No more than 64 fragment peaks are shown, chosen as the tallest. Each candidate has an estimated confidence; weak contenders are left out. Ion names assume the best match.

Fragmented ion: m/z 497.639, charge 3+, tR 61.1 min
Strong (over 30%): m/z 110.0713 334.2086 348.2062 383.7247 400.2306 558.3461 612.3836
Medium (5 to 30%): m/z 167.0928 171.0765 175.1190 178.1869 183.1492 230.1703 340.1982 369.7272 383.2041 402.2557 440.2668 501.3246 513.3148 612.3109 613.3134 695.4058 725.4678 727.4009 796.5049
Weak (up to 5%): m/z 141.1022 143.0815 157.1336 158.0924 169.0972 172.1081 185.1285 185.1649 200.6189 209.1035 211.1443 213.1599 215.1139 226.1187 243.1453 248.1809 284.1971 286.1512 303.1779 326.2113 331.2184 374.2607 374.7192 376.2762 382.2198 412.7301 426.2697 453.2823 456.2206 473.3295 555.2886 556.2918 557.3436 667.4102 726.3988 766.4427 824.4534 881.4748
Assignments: {"110.0713": "immonium H", "141.1022": "internal PA-CO", "157.1336": "internal AL-CO", "158.0924": "y1-NH3", "169.0972": "internal PA", "175.1190": "y1", "183.1492": "internal LP-CO", "185.1285": "internal AL", "185.1649": "internal LV-CO", "200.6189": "y4 2+", "209.1035": "internal HA", "211.1443": "internal LP", "213.1599": "internal LV", "215.1139": "y2-NH3", "226.1187": "internal PAG", "230.1703": "intact tag", "284.1971": "internal ALV", "286.1512": "y3-NH3", "303.1779": "y3", "331.2184": "b1", "348.2062": "b5 2+", "374.2607": "a2", "374.7192": "b6-H2O 2+", "382.2198": "y4-H2O", "383.2041": "y4-NH3", "383.7247": "b6 2+", "400.2306": "y4", "402.2557": "b2", "440.2668": "b7 2+", "473.3295": "a3", "501.3246": "b3", "513.3148": "y5", "558.3461": "b4", "612.3836": "y6", "667.4102": "a5", "695.4058": "b5", "725.4678": "y7", "766.4427": "b6", "796.5049": "y8"}
Candidates, best first: {"(tmt)-TAVGHALVLPAGR": "firm, 99%"}
Modified residues: a TMT 6/10/11-plex tag on the N-terminus
Monoisotopic mass: 1489.8932 Da
Intensity explained: 80%
Specificity: one end was not made by the enzyme
Residues whose order the peaks leave open: A11-G12

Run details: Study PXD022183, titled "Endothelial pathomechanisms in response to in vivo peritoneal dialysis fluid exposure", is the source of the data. In terms of species, the sample is from Homo sapiens. The peptides result from digestion with trypsin. The instrument in this experiment was Q Exactive; ions were fragmented by HCD.